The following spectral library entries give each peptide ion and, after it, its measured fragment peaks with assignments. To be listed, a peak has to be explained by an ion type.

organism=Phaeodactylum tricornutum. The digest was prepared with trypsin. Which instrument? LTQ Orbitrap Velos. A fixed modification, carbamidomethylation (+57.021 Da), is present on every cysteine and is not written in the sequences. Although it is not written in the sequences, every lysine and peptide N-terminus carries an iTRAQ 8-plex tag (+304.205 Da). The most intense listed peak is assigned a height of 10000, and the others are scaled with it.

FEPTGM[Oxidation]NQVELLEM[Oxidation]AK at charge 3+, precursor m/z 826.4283
[
(215.137,692) [EL-CO internal]
(243.109,1274) [NQ internal]
(243.132,1140) [EL internal]
(305.210,1625) [whole tag]
(451.314,5376) [y1]
(452.279,4719) [b1]
(522.352,3918) [y2]
(581.321,10000) [b2]
(605.388,1606) [y3-CH4SO]
(645.264,1116) [PTGM[Oxidation]NQ internal]
(669.388,3762) [y3]
(734.431,3176) [y4-CH4SO]
(779.422,2183) [b4]
(798.430,5283) [y4]
(836.440,1339) [b5]
(847.514,1556) [y5-CH4SO]
(911.516,3279) [y5]
(960.602,826) [y6-CH4SO]
(983.480,2434) [b6]
(1024.595,1392) [y6]
(1089.642,1591) [y7-CH4SO]
(1097.515,1089) [b7]
(1153.643,1979) [y7]
(1225.576,1984) [b8]
(1324.649,1129) [b9]
(1453.697,1354) [b10]
]
Chance of being right: 0.99

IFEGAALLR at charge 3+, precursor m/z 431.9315
[
(101.071,368) [GA-CO internal]
(102.055,2175) [imm(E)]
(129.066,344) [GA internal]
(157.134,253) [AL-CO internal]
(158.093,298) [y1-NH3]
(175.119,2271) [y1]
(185.129,243) [AL internal]
(199.181,161) [LL-CO internal]
(200.103,525) [GAA internal]
(227.175,162) [LL internal]
(236.666,224) [y4²⁺]
(249.123,1498) [FE-CO internal]
(258.109,148) [EGA internal]
(271.176,843) [y2-NH3]
(277.118,1558) [FE internal]
(288.203,1521) [y2]
(313.187,458) [GAAL internal]
(329.145,166) [EGAA internal]
(334.139,405) [FEG internal]
(384.261,199) [y3-NH3]
(390.298,1195) [a1]
(401.287,2286) [y3]
(418.293,10000) [b1]
(455.298,155) [y4-NH3]
(472.324,3756) [y4]
(537.366,672) [a2]
(543.361,1367) [y5]
(565.362,2682) [b2]
(583.357,142) [y6-NH3]
(600.382,8771) [y6]
(694.404,435) [b3]
(711.414,1350) [y7-H2O]
(729.425,3836) [y7]
(751.425,1162) [b4]
(794.469,144) [a5]
(822.466,374) [b5]
(858.480,150) [y8-H2O]
(876.493,1211) [y8]
]
Chance of being right: 0.99

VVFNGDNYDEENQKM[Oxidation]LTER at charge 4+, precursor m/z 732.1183
[
(136.076,3538) [imm(Y)]
(175.119,1078) [y1]
(262.118,811) [FN internal]
(304.160,570) [y2]
(305.209,1026) [whole tag]
(376.281,573) [a1]
(404.277,7945) [b1]
(405.209,1503) [y3]
(475.353,418) [a2]
(503.346,10000) [b2]
(518.293,871) [y4]
(549.316,988) [y6²⁺]
(613.344,624) [y7²⁺]
(622.428,431) [a3]
(650.414,3419) [b3]
(665.328,809) [y5]
(670.368,1378) [y8²⁺]
(727.870,564) [p-NH3⁴⁺]
(734.885,1550) [y9²⁺]
(764.454,1299) [b4]
(767.414,555) [y10-CH4SO²⁺]
(790.406,591) [y10-H2O²⁺]
(799.410,3122) [y10²⁺]
(824.922,1638) [y11-CH4SO²⁺]
(848.417,935) [y11-NH3²⁺]
(856.923,6693) [y11²⁺]
(906.455,947) [y12-CH4SO²⁺]
(929.945,638) [y12-NH3²⁺]
(936.507,1497) [b6]
(938.455,2427) [y12²⁺]
(963.471,696) [y13-CH4SO²⁺]
(986.967,468) [y13-NH3²⁺]
(995.475,2120) [y13²⁺]
(1033.522,1030) [b7-NH3]
(1044.484,540) [y14-NH3²⁺]
(1049.504,846) [y15-CH4SO²⁺]
(1050.546,1679) [b7]
(1052.979,546) [y14²⁺]
(1053.482,829) [y14²⁺ isotope]
(1072.987,734) [y15-NH3²⁺]
(1081.499,2266) [y15²⁺]
(1106.519,726) [y16-CH4SO²⁺]
(1130.001,774) [y16-NH3²⁺]
(1138.513,960) [y16²⁺]
(1139.023,1784) [y16²⁺ isotope]
(1212.046,527) [y17²⁺]
]
Chance of being right: 0.99

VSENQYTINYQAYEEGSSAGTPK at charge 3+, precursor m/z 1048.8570
[
(136.076,2908) [imm(Y)]
(235.107,392) [AY internal]
(292.130,854) [QY internal]
(293.113,614) [YE internal]
(329.181,429) [TIN internal]
(363.164,539) [YQA internal]
(404.276,2585) [b1]
(406.171,1125) [NQY internal]
(451.320,996) [y1]
(477.209,520) [NYQA internal]
(548.367,10000) [y2]
(620.352,602) [b3]
(649.421,952) [y3]
(688.429,1089) [y4-H2O]
(706.436,4541) [y4]
(734.399,1129) [b4]
(777.472,1667) [y5]
(862.456,2412) [b5]
(864.504,1506) [y6]
(951.545,1091) [y7]
(990.555,536) [y8-H2O]
(1008.559,2335) [y8]
(1025.516,3152) [b6]
(1108.551,1599) [b7-H2O]
(1119.602,369) [y9-H2O]
(1126.560,3218) [b7]
(1137.599,1544) [y9]
(1221.635,1072) [b8-H2O]
(1239.648,3513) [b8]
(1266.642,1459) [y10]
(1353.693,2986) [b9]
(1411.690,365) [y11-H2O]
(1429.693,729) [y11]
(1500.739,692) [y12]
(1516.750,1361) [b10]
(1644.803,733) [b11]
(1715.857,1127) [b12]
]
Chance of being right: 0.99

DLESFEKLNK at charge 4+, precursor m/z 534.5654
[
(102.055,4428) [imm(E)]
(207.112,1252) [SF-CO internal]
(228.135,604) [LN internal]
(235.107,942) [SF internal]
(277.118,1128) [FE internal]
(283.182,613) [y2²⁺]
(305.209,5219) [whole tag]
(364.150,779) [ESF internal]
(420.237,9485) [b1]
(451.316,8054) [y1]
(505.326,882) [a2]
(547.359,1126) [y4-NH3²⁺]
(548.328,911) [y2-NH3]
(555.872,6197) [y4²⁺]
(562.346,2043) [EK internal]
(565.358,10000) [y2]
(611.885,1597) [y5-NH3²⁺]
(620.395,4677) [y5²⁺]
(662.362,6634) [b3]
(678.442,4521) [y3]
(693.928,2470) [y6²⁺]
(709.417,892) [FEK internal]
(720.401,855) [b7-H2O²⁺]
(728.929,1210) [y7-NH3²⁺]
(729.405,8918) [b7²⁺]
(731.385,4690) [b4-H2O]
(737.445,5437) [y7²⁺]
(749.394,5578) [b4]
(785.946,1095) [b8²⁺]
(796.446,790) [SFEK internal]
(801.968,685) [y8²⁺]
(802.468,771) [y8²⁺ isotope]
(878.451,941) [b5-H2O]
(896.463,2157) [b5]
(1025.506,1108) [b6]
]
Chance of being right: 0.99

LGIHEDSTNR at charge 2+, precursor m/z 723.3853
[
(110.071,4427) [imm(H)]
(112.087,543) [imm(R-NH3)]
(158.091,654) [y1-NH3]
(175.119,3371) [y1]
(267.109,1131) [HE internal]
(272.136,1660) [y2-NH3]
(289.161,637) [y2]
(308.171,1133) [GIH internal]
(382.133,1451) [HED internal]
(390.209,871) [y3]
(390.297,1109) [a1]
(418.294,3769) [b1]
(429.687,934) [y7²⁺]
(437.211,971) [GIHE internal]
(460.215,522) [y4-NH3]
(475.315,4664) [b2]
(477.242,10000) [y4]
(485.271,924) [b6²⁺]
(560.404,1378) [a3]
(575.237,519) [y5-NH3]
(588.400,2236) [b3]
(592.267,2187) [y5]
(721.306,1468) [y6]
(841.336,759) [y7-NH3]
(858.369,2847) [y7]
(971.453,1063) [y8]
(1011.455,924) [y9-NH3]
(1028.474,5901) [y9]
]
Chance of being right: 0.99